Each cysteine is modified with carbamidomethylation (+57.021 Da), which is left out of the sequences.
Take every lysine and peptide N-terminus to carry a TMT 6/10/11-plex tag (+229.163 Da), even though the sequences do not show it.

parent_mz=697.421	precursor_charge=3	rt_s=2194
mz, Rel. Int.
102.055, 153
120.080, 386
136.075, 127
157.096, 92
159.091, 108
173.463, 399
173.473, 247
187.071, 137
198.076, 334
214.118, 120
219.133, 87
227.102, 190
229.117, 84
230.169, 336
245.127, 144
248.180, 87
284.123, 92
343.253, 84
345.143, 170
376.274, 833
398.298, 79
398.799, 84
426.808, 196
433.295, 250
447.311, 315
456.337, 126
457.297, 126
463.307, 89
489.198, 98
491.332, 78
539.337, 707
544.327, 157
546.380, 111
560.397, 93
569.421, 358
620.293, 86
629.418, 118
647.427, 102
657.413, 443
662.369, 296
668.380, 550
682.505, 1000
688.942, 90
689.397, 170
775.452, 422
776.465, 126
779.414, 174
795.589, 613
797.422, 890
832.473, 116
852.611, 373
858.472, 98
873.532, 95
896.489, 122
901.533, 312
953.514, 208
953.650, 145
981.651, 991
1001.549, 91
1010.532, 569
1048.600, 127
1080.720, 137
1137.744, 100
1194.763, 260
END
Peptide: ILLLLGEVGGVEEYK, 99%
Modifications: only the fixed ones; Elemental formula: C92[13C]8H166N18[15N]2O27; Theoretical neutral mass: 2089.2440 Da; Backbone bonds with an ion: 14 of 14; Order not fixed by the main ion series: none
Assigned peaks: 376.274 y1+ +K; 539.337 y2+ +Y; 668.380 y3+ +E; 797.422 y4+ +E; 896.489 y5+ +V; 953.514 y6+ +G; 1010.532 y7+ +G; 343.253 b1+ +I; 456.337 b2+ +L; 569.421 b3+ +L; 682.505 b4+ +L; 795.589 b5+ +L; 852.611 b6+ +G; 981.651 b7+ +E; 1080.720 b8+ +V; 1137.744 b9+ +G; 1194.763 b10+ +G; 779.414 y4-H2O+; 157.096 internal-VG; 187.071 internal-GE; 214.118 internal-VGG; 229.117 internal-EV; 102.055 Imm-E; 136.075 Imm-Y; 230.169 intact tag

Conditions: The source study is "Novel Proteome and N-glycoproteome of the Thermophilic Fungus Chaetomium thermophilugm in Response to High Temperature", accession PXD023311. Material from Thermochaetoides thermophila was analysed. Sample details: strain: CGMCC 3.17990; material: mycelium; medium: CCM medium; time: 3 days growth; temperature: 30, 50 and 55 °C mixed in one TMT set; fraction: 12. Enzyme used for proteolysis: trypsin. These are HCD spectra acquired on Q Exactive Plus.